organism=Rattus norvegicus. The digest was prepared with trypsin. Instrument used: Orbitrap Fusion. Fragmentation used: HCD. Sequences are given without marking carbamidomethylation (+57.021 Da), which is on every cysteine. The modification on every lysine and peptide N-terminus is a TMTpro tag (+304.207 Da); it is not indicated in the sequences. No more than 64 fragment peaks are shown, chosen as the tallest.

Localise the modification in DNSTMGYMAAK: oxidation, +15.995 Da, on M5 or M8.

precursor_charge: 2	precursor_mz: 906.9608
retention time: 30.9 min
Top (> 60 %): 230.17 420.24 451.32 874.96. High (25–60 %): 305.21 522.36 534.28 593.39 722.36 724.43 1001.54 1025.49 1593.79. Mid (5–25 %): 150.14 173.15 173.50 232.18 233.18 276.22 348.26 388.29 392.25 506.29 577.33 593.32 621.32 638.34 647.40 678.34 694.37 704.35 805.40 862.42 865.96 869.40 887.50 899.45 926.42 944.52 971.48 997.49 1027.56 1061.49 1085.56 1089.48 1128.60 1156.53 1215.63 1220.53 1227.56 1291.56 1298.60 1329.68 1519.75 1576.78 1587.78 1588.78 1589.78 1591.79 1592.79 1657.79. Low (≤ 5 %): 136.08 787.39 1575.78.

The site is M5, and the peptide is written DNSTM(ox)GYMAAK. The ion evidence from y4 at 724.43, y6 at 944.52 and b7 at 1089.48 matches a modified M5 and not a modification on M8.

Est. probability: 0.99
Ion assignments:
874.96	precursor-CH4SO++
451.32	y1
420.24	b1
522.36	y2
593.39	y3
305.21	intact tag
724.43	y4
1025.49	b7-CH4SO
534.28	b2
722.36	b4
944.52	y6
621.32	b3
1156.53	b8-CH4SO
506.29	a2
1227.56	b9-CH4SO
694.37	a4
862.42	b6-CH4SO
1027.56	y7-CH4SO
805.40	b5-CH4SO
392.25	a1
593.32	a3
1298.60	b10-CH4SO
1089.48	b7
926.42	b6
1220.53	b8
887.50	y5
704.35	b4-H2O
1128.60	y8-CH4SO
1329.68	y10-CH4SO
1291.56	b9
1061.49	a7
869.40	b5
1215.63	y9-CH4SO
136.08	imm(Y)